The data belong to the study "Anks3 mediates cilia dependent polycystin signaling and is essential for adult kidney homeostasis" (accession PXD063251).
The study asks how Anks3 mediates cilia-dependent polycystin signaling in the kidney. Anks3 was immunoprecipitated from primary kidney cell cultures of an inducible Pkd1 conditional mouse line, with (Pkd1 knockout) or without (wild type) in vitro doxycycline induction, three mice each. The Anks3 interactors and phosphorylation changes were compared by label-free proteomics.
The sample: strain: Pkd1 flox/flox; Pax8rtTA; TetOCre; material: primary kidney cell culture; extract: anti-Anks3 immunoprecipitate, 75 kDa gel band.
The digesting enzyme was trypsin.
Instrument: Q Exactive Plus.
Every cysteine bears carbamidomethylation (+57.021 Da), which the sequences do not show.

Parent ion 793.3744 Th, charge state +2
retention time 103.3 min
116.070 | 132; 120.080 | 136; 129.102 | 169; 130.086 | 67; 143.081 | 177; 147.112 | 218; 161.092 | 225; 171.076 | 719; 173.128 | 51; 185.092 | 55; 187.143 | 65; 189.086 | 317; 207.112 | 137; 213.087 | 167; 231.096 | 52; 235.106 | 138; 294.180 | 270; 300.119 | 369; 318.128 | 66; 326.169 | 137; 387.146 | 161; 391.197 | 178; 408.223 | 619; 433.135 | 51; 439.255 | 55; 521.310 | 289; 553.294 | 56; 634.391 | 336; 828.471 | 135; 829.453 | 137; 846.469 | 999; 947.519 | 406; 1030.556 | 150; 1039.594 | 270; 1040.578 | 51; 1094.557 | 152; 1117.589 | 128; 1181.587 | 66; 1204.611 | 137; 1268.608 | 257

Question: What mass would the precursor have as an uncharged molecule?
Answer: (m/z − 1.00728) × 2 = 1584.734 Da.

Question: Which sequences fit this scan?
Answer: STESSM(+15.99)TPDLLNFK, probability 99%

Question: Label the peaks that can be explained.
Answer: 147.112: y1; 294.180: y2; 408.223: y3; 521.310: y4; 634.391: y5; 846.469: y7; 947.519: y8; 1094.557: y9; 1181.587: y10; 1268.608: y11; 189.086: b2; 318.128: b3; 129.102: y1-H2O; 130.086: y1-NH3; 391.197: y3-NH3; 828.471: y7-H2O; 829.453: y7-NH3; 1030.556: y9-CH4SO; 1117.589: y10-CH4SO; 1204.611: y11-CH4SO; 171.076: b2-H2O; 300.119: b3-H2O; 387.146: b4-H2O; 161.092: a2; 185.092: PD-CO internal; 213.087: PD internal; 231.096: TE internal; 326.169: PDL internal; 439.255: PDLL internal; 553.294: PDLLN internal; 120.080: imm(F)

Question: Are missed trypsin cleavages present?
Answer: Zero missed sites.

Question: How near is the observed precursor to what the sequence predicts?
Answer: Compared with the calculated m/z (793.3743), the error amounts to +0.1 ppm.